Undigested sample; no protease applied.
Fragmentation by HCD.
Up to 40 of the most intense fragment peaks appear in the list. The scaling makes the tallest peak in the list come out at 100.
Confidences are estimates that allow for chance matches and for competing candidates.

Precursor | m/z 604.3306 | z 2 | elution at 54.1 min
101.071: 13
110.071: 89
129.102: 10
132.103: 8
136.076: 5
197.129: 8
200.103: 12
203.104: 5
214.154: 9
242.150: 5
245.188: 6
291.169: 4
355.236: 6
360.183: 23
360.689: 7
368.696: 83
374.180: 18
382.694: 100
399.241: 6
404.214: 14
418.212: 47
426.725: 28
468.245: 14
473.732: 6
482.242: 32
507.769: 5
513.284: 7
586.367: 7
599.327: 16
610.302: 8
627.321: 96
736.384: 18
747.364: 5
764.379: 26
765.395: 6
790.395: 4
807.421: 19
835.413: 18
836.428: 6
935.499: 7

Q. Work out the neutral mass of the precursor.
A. 1206.647 Da, found by subtracting 1.00728 from the m/z and multiplying the difference by 2.

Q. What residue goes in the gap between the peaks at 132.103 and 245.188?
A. With a residue mass of 113.084, leucine or isoleucine (L/I) matches the gap of 113.085.

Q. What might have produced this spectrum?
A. RLENNHAQLL
Probability: 99%

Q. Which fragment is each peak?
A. [(132.103, "y1"), (245.188, "y2"), (291.169, "y5++"), (399.241, "b3"), (513.284, "b4"), (627.321, "b5"), (764.379, "b6"), (382.694, "b6++"), (835.413, "b7"), (418.212, "b7++"), (482.242, "b8++"), (355.236, "y3-H2O"), (610.302, "b5-NH3"), (747.364, "b6-NH3"), (374.180, "b6-NH3++"), (473.732, "b8-NH3++"), (599.327, "a5"), (736.384, "a6"), (807.421, "a7"), (200.103, "AQ internal"), (214.154, "QL-CO internal"), (242.150, "QL internal"), (101.071, "Q immonium"), (110.071, "H immonium")]

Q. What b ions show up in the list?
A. b3, b4, b5, b6, b7 and b8.

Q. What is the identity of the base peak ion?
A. m/z 382.694 represents b6++, namely the first 6 residues (RLENNH), charge 2+.